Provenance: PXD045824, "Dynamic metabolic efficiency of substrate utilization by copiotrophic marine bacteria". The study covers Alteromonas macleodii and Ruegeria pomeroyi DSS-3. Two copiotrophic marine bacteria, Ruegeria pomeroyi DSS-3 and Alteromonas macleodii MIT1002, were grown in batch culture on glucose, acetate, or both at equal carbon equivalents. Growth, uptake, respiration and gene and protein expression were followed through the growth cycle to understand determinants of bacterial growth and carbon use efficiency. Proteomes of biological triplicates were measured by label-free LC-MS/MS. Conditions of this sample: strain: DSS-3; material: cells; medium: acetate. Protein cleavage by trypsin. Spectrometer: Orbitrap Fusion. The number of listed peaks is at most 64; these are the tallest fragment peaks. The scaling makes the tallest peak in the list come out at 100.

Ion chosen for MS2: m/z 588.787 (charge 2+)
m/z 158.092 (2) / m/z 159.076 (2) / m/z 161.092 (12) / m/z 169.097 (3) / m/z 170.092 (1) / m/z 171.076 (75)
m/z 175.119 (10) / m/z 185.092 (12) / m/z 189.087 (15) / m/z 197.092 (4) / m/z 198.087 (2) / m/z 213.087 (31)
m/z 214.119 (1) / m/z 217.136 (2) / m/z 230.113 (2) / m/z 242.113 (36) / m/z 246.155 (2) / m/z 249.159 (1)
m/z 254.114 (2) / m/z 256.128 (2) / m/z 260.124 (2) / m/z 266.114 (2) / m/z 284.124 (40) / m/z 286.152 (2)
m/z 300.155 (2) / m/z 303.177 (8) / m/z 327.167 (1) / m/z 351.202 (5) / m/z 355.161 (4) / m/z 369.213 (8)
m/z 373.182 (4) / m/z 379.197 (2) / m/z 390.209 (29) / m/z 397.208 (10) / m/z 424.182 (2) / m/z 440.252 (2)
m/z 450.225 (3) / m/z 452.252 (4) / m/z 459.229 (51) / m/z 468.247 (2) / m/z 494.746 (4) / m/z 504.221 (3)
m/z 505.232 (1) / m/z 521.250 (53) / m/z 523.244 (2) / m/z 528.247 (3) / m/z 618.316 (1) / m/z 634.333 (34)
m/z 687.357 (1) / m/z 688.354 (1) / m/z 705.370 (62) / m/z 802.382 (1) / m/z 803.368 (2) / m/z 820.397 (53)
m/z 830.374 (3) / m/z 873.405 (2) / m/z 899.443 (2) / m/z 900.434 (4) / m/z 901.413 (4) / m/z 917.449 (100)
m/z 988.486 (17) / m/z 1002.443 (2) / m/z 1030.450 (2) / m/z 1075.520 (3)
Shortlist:
1. TSAPDALMSGAR (almost certain, 99%)
Chemical formula: C47H81N15O18S | Monoisotopic mass: 1175.5605 Da | Share of listed intensity explained: 91% | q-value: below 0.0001 | Protein: Lytic murein transglycosylase (SPO3226, Q5LNH9) | Position in protein: 206-217 | Neutral mass: 1175.559 Da | Order taken from the database: none
Marked peaks: y1-NH3+ at 158.092, internal-SA at 159.076, a2+ at 161.092, internal-AP at 169.097, b2-H2O+ at 171.076, y1+ at 175.119, internal-PD-CO at 185.092, b2+ at 189.087, internal-PD at 213.087, b3-H2O+ at 242.113, y2+ at 246.155, internal-SAP at 256.128, b3+ at 260.124, internal-APD at 284.124, y3-NH3+ at 286.152, internal-DAL at 300.155, y3+ at 303.177, internal-APDA at 355.161, y4-NH3+ at 373.182, y4+ at 390.209, internal-PDAL at 397.208, y9-H2O++ at 450.225, y9++ at 459.229, y10++ at 494.746, y5-NH3+ at 504.221, y5+ at 521.250, internal-PDALM at 528.247, y6+ at 634.333, y7-H2O+ at 687.357, y7+ at 705.370, y8-H2O+ at 802.382, y8-NH3+ at 803.368, y8+ at 820.397, y9-H2O+ at 899.443, y9+ at 917.449, y10+ at 988.486, y11+ at 1075.520